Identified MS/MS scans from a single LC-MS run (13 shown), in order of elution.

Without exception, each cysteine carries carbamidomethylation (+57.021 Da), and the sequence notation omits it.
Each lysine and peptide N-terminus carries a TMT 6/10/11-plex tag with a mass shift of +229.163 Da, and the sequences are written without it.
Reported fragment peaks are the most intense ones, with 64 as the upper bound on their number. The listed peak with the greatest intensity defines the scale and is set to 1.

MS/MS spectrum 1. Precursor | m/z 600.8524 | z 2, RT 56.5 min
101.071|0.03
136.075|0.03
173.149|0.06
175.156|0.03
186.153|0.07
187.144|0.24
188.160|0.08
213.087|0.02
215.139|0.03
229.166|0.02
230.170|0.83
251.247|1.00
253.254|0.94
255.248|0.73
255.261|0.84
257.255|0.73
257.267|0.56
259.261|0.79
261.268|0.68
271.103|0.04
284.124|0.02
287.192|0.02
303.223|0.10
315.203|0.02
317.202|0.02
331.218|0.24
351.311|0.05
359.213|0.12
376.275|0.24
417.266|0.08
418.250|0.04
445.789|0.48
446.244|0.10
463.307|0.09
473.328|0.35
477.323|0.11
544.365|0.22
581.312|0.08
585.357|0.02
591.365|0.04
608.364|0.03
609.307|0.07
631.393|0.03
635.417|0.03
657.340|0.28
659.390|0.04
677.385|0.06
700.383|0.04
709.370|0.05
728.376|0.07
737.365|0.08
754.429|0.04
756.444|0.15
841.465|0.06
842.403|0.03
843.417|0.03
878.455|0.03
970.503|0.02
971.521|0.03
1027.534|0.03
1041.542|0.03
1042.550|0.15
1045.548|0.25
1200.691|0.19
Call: TNPDAPK
Certainty: 90%
Calculated mass: 1199.6916 Da; Intensity explained: 23%; Taxon: Mytilus galloprovincialis; Residues the ladder does not order: none
Assignments:
376.275,y1
473.328,y2
544.365,y3
659.390,y4
756.444,y5
331.218,b1
657.340,b4
728.376,b5
303.223,a1
417.266,a2
700.383,a5
1200.691,prec
230.170,intact tag

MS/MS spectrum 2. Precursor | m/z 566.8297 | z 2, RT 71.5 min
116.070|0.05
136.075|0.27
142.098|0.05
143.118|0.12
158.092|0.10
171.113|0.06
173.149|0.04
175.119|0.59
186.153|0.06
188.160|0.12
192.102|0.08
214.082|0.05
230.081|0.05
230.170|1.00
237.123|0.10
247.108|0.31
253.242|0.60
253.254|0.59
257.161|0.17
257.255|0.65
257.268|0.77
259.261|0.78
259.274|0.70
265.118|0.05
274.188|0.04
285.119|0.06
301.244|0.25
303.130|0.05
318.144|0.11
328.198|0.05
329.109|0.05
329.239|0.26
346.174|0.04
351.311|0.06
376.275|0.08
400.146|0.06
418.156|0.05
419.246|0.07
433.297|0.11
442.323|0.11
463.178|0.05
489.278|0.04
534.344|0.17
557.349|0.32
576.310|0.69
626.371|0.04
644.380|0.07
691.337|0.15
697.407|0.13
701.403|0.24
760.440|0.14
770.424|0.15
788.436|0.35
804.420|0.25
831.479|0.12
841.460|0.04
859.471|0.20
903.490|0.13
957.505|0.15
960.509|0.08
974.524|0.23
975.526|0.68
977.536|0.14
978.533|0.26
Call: VIDSGSAVR
Certainty: 99%
Calculated mass: 1131.6451 Da; Intensity explained: 40%; Taxon: Mytilus galloprovincialis; Residues the ladder does not order: none
Assignments:
175.119,y1
274.188,y2
489.278,y5
576.310,y6
691.337,y7
346.174,y7²⁺
804.420,y8
329.239,b1
442.323,b2
557.349,b3
644.380,b4
701.403,b5
788.436,b6
859.471,b7
158.092,y1-NH3
257.161,y2-NH3
328.198,y3-NH3
626.371,b4-H2O
770.424,b6-H2O
841.460,b7-H2O
301.244,a1
760.440,a6
831.479,a7
303.130,internal SGSA
230.170,intact tag

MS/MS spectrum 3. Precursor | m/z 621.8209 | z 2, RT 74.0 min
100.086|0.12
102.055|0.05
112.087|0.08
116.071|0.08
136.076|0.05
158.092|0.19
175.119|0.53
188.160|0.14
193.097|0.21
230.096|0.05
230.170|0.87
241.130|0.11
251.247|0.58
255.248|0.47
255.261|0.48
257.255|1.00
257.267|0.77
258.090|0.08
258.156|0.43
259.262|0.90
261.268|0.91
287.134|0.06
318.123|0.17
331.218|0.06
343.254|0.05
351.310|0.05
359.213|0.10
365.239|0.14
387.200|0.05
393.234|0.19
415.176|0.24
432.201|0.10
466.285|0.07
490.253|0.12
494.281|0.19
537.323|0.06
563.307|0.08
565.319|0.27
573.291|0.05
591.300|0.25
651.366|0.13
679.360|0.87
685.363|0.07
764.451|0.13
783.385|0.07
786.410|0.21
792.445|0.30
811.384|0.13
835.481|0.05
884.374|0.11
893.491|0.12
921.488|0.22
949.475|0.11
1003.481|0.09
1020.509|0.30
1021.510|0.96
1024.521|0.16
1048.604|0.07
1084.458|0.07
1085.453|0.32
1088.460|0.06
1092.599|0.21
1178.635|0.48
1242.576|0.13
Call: YTANLEM(+15.99)R
Certainty: 99%
Calculated mass: 1241.6277 Da; Intensity explained: 33%; Taxon: Mytilus galloprovincialis; Residues the ladder does not order: none
Assignments:
175.119,y1
393.234,b1
494.281,b2
565.319,b3
679.360,b4
792.445,b5
921.488,b6
158.092,y1-NH3
258.156,y2-CH4SO
387.200,y3-CH4SO
685.363,y6-CH4SO
786.410,y7-CH4SO
365.239,a1
466.285,a2
537.323,a3
651.366,a4
764.451,a5
893.491,a6
102.055,imm E
112.087,imm R-NH3
136.076,imm Y
230.170,intact tag

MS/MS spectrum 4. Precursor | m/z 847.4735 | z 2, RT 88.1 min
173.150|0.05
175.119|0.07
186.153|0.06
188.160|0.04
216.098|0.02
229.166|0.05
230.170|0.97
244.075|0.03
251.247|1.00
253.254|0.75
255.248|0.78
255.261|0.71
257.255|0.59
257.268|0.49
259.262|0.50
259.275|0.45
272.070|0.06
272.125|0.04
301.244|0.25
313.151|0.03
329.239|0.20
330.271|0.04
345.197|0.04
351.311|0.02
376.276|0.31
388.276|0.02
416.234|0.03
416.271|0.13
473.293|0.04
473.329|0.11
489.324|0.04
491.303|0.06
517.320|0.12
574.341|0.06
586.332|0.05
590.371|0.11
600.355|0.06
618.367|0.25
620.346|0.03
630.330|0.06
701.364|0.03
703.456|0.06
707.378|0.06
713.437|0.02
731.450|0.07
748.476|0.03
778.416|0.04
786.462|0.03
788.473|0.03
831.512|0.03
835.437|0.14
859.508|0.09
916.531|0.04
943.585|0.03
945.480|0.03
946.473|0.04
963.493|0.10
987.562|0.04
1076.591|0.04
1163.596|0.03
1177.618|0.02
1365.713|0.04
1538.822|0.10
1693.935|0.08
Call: VSTTIQGASEDK
Certainty: 99%
Calculated mass: 1692.9300 Da; Intensity explained: 35%; Residues the ladder does not order: none
Assignments:
376.276,y1
491.303,y2
620.346,y3
707.378,y4
778.416,y5
835.437,y6
963.493,y7
1177.618,y9
1365.713,y11
329.239,b1
416.271,b2
517.320,b3
618.367,b4
731.450,b5
859.508,b6
916.531,b7
987.562,b8
473.293,y2-H2O
945.480,y7-H2O
946.473,y7-NH3
600.355,b4-H2O
713.437,b5-H2O
301.244,a1
388.276,a2
489.324,a3
590.371,a4
703.456,a5
831.512,a6
1693.935,prec
216.098,internal GAS
230.170,intact tag

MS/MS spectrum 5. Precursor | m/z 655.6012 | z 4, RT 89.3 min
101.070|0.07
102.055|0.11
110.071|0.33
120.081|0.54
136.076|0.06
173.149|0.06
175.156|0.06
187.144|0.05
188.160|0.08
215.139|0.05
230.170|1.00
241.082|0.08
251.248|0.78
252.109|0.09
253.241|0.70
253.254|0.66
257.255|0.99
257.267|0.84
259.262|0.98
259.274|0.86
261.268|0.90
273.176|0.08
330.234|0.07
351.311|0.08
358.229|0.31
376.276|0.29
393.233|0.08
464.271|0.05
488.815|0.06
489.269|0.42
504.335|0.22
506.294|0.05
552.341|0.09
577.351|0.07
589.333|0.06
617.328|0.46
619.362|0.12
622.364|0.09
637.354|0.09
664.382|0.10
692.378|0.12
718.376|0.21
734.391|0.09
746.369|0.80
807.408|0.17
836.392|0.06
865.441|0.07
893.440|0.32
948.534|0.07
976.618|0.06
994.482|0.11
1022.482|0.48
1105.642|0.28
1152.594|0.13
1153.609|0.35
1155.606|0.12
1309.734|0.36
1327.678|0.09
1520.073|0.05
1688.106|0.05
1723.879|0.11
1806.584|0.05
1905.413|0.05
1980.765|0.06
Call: QMQEFEIGANHEENKK
Certainty: 99%
Calculated mass: 2618.3731 Da; Intensity explained: 35%; Taxon: Mytilus galloprovincialis; Residues the ladder does not order: I7-E12, E13-K15
Assignments:
376.276,y1
976.618,y4
488.815,y4²⁺
358.229,b1
489.269,b2
617.328,b3
746.369,b4
893.440,b5
1022.482,b6
330.234,a1
589.333,a3
718.376,a4
865.441,a5
994.482,a6
101.070,imm Q
102.055,imm E
110.071,imm H
120.081,imm F
230.170,intact tag

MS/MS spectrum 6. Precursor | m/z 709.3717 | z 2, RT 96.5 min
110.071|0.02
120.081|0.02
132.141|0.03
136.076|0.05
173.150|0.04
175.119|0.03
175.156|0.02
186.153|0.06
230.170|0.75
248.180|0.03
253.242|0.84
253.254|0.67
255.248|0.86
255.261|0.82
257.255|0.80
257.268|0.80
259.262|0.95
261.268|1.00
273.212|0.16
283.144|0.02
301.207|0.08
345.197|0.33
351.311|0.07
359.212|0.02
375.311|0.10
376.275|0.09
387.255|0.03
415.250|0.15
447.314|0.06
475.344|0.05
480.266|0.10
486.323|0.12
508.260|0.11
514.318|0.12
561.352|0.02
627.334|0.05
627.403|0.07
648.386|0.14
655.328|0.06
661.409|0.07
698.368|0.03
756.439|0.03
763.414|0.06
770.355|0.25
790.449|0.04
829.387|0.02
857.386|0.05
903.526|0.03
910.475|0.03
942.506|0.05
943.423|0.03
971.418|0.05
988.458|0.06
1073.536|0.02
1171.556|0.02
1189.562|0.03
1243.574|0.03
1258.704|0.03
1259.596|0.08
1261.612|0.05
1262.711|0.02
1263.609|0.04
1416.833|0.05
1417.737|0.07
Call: DYFDSNKA
Certainty: 90%
Calculated mass: 1416.7291 Da; Intensity explained: 20%; Taxon: Mytilus galloprovincialis; Residues the ladder does not order: K7-A8
Assignments:
447.314,y2
561.352,y3
648.386,y4
763.414,y5
910.475,y6
1073.536,y7
345.197,b1
508.260,b2
655.328,b3
770.355,b4
857.386,b5
480.266,a2
627.334,a3
829.387,a5
1417.737,prec
120.081,imm F
136.076,imm Y
230.170,intact tag
Further peaks fit a co-eluting peptide: ANVIEGEVK, 2+, precursor 708.93. Ions: y1 376.275, b2 415.250, y2 475.344, b3 514.318, b4 627.403, y4 661.409, b5 756.439, y5 790.449, b7 942.506

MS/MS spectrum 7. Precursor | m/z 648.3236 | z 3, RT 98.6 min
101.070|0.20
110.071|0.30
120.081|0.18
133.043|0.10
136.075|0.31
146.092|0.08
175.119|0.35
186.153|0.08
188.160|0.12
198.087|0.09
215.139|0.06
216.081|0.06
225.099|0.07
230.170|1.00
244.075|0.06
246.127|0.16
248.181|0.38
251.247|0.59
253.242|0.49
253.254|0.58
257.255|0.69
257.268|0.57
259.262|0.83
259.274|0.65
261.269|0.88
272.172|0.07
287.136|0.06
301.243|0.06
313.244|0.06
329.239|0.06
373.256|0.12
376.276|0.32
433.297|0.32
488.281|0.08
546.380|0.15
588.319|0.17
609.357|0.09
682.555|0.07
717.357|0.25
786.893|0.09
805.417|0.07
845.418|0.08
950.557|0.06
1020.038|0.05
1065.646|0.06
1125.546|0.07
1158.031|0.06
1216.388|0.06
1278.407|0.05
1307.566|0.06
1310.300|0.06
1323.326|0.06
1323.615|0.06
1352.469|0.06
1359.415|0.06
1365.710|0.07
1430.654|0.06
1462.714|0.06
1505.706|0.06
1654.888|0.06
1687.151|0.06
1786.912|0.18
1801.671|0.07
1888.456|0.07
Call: VDSGEQCDGGYLGK
Certainty: 90%
Calculated mass: 1941.9508 Da; Intensity explained: 24%; Taxon: Mytilus galloprovincialis; Residues the ladder does not order: D2-G4, C7-Y11
Assignments:
376.276,y1
433.297,y2
546.380,y3
329.239,b1
588.319,b4
717.357,b5
845.418,b6
301.243,a1
101.070,imm Q
133.043,imm C(cam)
136.075,imm Y
230.170,intact tag

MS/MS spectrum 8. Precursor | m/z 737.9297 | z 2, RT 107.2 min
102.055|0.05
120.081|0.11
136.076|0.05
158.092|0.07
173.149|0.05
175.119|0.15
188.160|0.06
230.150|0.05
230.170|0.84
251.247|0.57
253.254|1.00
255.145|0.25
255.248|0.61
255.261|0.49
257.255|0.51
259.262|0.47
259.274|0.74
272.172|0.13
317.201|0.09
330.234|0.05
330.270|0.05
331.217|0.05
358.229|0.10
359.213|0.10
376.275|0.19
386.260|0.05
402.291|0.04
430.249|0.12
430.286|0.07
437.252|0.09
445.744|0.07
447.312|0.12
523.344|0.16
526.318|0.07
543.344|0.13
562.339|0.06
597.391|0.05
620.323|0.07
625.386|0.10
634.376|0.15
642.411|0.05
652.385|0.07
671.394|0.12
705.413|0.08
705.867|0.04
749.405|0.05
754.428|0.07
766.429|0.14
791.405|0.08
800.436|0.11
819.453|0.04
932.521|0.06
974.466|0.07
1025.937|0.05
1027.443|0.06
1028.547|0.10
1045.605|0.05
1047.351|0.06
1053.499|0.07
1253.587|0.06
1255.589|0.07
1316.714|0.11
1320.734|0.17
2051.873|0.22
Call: EALQELDAK
Certainty: 90%
Calculated mass: 1473.8445 Da; Intensity explained: 20%; Taxon: Mytilus galloprovincialis; Residues the ladder does not order: none
Assignments:
376.275,y1
447.312,y2
562.339,y3
932.521,y6
1045.605,y7
359.213,b1
430.249,b2
671.394,b4
800.436,b5
1028.547,b7
430.286,y2-NH3
331.217,a1
102.055,imm E
230.170,intact tag

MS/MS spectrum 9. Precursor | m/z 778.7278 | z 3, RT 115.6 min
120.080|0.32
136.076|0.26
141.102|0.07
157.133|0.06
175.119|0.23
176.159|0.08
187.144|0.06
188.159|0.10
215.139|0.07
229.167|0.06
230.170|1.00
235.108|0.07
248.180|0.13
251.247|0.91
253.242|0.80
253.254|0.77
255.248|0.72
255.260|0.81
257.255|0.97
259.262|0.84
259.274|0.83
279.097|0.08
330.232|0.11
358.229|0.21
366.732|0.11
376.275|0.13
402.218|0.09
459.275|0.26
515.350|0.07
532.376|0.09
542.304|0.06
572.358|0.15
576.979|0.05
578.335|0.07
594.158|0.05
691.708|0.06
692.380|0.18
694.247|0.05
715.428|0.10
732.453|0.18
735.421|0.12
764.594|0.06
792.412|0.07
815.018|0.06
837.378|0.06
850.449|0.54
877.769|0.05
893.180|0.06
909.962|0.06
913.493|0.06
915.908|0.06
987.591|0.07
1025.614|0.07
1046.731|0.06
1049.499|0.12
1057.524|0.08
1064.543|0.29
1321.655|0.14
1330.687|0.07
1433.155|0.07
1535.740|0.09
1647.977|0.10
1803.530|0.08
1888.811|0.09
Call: QTLYDVDFEM(+15.99)DAEKR
Certainty: 99%
Calculated mass: 2333.1615 Da; Intensity explained: 31%; Residues the ladder does not order: V6-D7, F8-D11, A12-E13
Assignments:
175.119,y1
532.376,y2
732.453,y4
366.732,y4²⁺
358.229,b1
459.275,b2
572.358,b3
735.421,b4
850.449,b5
1064.543,b7
515.350,y2-NH3
715.428,y4-NH3
1321.655,y9-CH4SO
1535.740,y11-CH4SO
330.232,a1
120.080,imm F
136.076,imm Y
230.170,intact tag

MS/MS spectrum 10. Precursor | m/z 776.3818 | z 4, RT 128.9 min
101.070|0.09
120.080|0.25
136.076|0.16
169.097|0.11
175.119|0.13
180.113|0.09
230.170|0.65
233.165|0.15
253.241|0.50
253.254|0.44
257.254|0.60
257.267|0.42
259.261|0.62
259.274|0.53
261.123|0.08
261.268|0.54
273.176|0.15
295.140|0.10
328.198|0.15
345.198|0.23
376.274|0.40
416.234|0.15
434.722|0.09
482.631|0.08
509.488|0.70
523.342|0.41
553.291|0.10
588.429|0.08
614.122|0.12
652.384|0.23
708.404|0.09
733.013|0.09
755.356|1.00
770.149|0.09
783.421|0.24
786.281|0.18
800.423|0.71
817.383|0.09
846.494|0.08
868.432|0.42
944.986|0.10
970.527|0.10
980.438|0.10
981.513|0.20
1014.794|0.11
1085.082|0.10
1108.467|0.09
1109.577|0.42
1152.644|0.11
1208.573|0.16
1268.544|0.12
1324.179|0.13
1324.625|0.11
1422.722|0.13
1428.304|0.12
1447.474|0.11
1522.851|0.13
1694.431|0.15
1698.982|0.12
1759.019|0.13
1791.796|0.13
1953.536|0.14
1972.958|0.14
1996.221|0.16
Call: ADHSDIIQPSQPATGDNDDLMEFK
Certainty: 90%
Calculated mass: 3101.5017 Da; Intensity explained: 32%; Taxon: Mytilus galloprovincialis; Residues the ladder does not order: A1-D2, S4-D5, P9-L20
Assignments:
376.274,y1
523.342,y2
652.384,y3
783.421,y4
416.234,b2
553.291,b3
755.356,b5
868.432,b6
434.722,b6²⁺
981.513,b7
1109.577,b8
101.070,imm Q
120.080,imm F
230.170,intact tag

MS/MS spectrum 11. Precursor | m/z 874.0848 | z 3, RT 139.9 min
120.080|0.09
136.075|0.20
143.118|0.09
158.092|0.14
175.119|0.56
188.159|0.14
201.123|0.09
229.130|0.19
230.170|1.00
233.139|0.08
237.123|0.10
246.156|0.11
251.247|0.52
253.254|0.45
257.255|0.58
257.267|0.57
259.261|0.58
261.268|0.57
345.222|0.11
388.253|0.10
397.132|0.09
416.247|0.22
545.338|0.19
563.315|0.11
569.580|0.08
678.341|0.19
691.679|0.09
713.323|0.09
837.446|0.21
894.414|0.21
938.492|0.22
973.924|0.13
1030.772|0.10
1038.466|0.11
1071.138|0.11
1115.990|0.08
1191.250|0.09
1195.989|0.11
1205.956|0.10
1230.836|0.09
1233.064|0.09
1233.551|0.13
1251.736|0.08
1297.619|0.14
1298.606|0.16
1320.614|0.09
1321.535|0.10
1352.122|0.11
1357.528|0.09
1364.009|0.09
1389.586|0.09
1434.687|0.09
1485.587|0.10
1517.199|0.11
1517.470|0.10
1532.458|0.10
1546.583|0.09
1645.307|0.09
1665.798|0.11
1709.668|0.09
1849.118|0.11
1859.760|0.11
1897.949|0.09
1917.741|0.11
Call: WFDTDSGERETETYESIVAR
Certainty: 99%
Calculated mass: 2619.2292 Da; Intensity explained: 37%; Taxon: Mytilus galloprovincialis; Residues the ladder does not order: T4-D5, S6-G7, E8-R9, E10-E12, S16-I17
Assignments:
175.119,y1
246.156,y2
345.222,y3
545.338,y5
837.446,y7
938.492,y8
1297.619,y11
416.247,b1
563.315,b2
678.341,b3
894.414,b5
1038.466,b7
973.924,b14²⁺
158.092,y1-NH3
229.130,y2-NH3
388.253,a1
120.080,imm F
136.075,imm Y
230.170,intact tag

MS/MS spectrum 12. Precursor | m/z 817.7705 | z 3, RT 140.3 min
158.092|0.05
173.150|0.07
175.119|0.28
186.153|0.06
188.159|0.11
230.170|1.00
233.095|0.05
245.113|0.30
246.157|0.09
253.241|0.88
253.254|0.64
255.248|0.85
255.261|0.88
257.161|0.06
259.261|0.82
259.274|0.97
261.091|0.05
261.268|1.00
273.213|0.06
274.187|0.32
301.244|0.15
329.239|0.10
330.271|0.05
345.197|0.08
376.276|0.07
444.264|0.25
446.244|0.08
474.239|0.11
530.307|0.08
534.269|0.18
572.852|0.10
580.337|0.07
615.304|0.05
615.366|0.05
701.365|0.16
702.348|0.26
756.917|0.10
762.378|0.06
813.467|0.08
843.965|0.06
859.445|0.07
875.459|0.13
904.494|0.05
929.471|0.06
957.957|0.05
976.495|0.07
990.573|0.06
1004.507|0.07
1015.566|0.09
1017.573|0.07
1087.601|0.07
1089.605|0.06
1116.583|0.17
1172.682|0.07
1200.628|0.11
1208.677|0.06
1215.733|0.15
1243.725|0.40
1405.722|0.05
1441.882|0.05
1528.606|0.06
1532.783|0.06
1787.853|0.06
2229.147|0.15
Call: VDAADKEM(+15.99)LELVEMEVR
Certainty: 90%
Calculated mass: 2450.2802 Da; Intensity explained: 23%; Taxon: Mytilus galloprovincialis; Residues the ladder does not order: A3-D5, K6-L9, V12-E13, M14-E15
Assignments:
175.119,y1
274.187,y2
534.269,y4
762.378,y6
875.459,y7
1004.507,y8
329.239,b1
444.264,b2
701.365,b5
158.092,y1-NH3
257.161,y2-NH3
1200.628,y10-CH4SO
301.244,a1
230.170,intact tag

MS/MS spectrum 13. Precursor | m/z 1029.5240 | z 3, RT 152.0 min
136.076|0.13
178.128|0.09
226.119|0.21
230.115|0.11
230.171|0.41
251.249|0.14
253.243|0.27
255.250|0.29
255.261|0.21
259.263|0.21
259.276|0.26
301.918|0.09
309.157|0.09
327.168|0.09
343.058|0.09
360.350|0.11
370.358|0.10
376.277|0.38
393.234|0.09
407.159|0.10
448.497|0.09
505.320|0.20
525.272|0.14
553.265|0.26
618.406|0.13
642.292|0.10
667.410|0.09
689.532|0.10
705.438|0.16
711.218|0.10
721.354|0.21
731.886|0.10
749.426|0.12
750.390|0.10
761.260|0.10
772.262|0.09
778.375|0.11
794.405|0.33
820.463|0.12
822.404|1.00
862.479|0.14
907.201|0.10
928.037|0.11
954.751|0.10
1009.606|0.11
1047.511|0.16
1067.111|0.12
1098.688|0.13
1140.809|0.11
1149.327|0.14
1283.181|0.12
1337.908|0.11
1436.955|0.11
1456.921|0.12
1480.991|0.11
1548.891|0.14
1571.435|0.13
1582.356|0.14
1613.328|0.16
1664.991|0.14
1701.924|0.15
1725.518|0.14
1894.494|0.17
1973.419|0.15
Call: YCPATPQTQETLIQDYQDSLEK
Certainty: 90%
Calculated mass: 3085.5320 Da; Intensity explained: 39%; Taxon: Mytilus galloprovincialis; Residues the ladder does not order: P3-A4, P6-Q7, T8-Q17
Assignments:
376.277,y1
505.320,y2
618.406,y3
705.438,y4
820.463,y5
393.234,b1
553.265,b2
721.354,b4
822.404,b5
1047.511,b7
525.272,a2
794.405,a5
309.157,internal TPQ-H2O
327.168,internal TPQ
407.159,internal QDY
136.076,imm Y
230.171,intact tag

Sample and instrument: The sample derives from Mytilus galloprovincialis. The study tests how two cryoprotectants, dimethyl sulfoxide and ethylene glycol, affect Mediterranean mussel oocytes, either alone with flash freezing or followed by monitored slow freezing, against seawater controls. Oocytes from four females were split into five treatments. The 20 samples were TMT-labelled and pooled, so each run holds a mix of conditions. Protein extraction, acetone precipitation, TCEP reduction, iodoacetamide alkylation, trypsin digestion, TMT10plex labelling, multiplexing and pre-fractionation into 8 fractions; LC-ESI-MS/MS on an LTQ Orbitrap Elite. The sample: material: oocytes; multiplexed conditions: seawater control, DMSO 1.5 M, ethylene glycol 1.5 M, each cryoprotectant with flash freezing or monitored slow freezing; fraction: 3. The proteins underwent trypsin digestion. Which instrument? LTQ Orbitrap Elite.